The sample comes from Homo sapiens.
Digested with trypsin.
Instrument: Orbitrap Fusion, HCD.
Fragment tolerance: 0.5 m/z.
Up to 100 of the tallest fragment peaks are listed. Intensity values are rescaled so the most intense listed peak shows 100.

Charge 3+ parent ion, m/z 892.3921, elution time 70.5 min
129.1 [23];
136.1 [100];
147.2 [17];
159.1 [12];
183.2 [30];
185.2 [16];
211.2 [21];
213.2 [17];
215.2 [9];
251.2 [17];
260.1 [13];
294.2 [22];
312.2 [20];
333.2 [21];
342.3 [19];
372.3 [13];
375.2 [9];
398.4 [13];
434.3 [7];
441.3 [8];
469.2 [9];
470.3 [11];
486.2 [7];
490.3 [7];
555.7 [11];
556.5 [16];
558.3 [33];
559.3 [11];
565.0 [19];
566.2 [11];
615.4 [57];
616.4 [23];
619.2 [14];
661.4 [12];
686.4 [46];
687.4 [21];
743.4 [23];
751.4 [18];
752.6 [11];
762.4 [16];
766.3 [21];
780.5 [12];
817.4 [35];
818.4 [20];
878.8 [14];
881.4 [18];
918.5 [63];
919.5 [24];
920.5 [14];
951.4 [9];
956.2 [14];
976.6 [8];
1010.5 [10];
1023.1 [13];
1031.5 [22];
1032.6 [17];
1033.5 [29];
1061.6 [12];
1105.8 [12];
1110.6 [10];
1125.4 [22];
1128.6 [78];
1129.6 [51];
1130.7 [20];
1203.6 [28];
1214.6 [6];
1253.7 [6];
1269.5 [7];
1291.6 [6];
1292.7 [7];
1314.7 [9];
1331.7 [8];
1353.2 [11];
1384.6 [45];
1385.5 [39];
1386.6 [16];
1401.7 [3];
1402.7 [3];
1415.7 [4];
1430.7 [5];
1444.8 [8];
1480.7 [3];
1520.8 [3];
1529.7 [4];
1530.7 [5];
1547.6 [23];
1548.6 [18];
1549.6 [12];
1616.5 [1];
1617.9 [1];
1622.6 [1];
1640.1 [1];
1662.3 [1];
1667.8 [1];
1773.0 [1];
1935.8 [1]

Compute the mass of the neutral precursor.
2674.154 Da, from (m/z − 1.00728) × 3.

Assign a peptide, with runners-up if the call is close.
1. KMTEEFDEDSGDYPLTMAGPQWK, probability 99%

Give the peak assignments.
147.2 y1, 333.2 y2, 558.3 y4, 615.4 y5, 686.4 y6, 817.4 y7, 918.5 y8, 1031.5 y9, 1128.6 y10, 565.0 y10 2+, 1291.6 y11, 260.1 b2, 490.3 b4, 619.2 b5, 766.3 b6, 881.4 b7, 441.3 b7 2+, 1010.5 b8, 1125.4 b9, 1269.5 b11, 1384.6 b12, 1547.6 b13, 129.1 y1-H2O, 1110.6 y10-H2O, 1529.7 b13-H2O, 1530.7 b13-NH3, 136.1 imm. Y, 159.1 imm. W, 559.3 y4 iso1, 616.4 y5 iso1, 687.4 y6 iso1, 818.4 y7 iso1, 919.5 y8 iso1, 1032.6 y9 iso1, 1129.6 y10 iso1, 1385.5 b12 iso1, 1548.6 b13 iso1

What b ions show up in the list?
b2, b4, b5, b6, b7, b8, b9, b11, b12 and b13.

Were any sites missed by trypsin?
The number of missed sites is 1: after K1.

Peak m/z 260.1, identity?
Identity of m/z 260.1: b2 - the first 2 residues (KM), charge 1+.